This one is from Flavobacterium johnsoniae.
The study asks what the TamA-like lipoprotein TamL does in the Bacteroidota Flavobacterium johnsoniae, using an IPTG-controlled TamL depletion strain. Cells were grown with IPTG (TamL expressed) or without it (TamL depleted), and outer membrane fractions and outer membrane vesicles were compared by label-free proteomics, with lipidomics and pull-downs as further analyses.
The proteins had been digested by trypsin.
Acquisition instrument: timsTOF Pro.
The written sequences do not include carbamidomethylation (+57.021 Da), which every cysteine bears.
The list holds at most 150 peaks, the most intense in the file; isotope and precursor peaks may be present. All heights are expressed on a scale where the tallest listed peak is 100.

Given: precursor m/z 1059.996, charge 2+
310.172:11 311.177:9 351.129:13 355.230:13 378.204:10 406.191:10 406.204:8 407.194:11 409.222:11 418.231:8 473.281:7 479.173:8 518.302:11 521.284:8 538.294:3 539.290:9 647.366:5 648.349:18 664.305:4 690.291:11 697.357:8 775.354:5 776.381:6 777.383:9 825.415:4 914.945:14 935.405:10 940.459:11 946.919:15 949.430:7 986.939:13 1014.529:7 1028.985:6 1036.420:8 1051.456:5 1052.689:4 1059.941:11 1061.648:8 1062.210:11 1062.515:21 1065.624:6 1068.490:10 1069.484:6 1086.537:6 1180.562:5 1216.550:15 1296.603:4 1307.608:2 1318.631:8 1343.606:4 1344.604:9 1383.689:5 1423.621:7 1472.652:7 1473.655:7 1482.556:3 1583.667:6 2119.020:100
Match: EYLIQEQFENESADIYK
Reliability: 0.99
Mods: none
Formula: C95H139N21O34
Explained intensity: 17%
Backbone bonds with an ion: 9 of 16
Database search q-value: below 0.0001
Taxon: Flavobacterium johnsoniae
Neutral mass: 2117.977 Da
Residues whose order the peaks leave open: E1-L3, I4-Q5, Q7-F8, S12-A13, D14-I15, Y16-K17
What each peak is:
| m/z | ion |
|---|---|
| 310.17 | y2 |
| 378.20 | a3 |
| 406.19 | b3 |
| 538.29 | y4 |
| 776.38 | b6 |
| 825.42 | y7 |
| 1051.46 | y9-NH3 |
| 1068.49 | y9 |
| 1069.48 | y9 13C |
| 1180.56 | b9 |
| 1343.61 | y11 |
| 1423.62 | b11 |
| 1472.65 | y12 |
| 1473.66 | y12 13C |
| 1583.67 | y13-NH3 |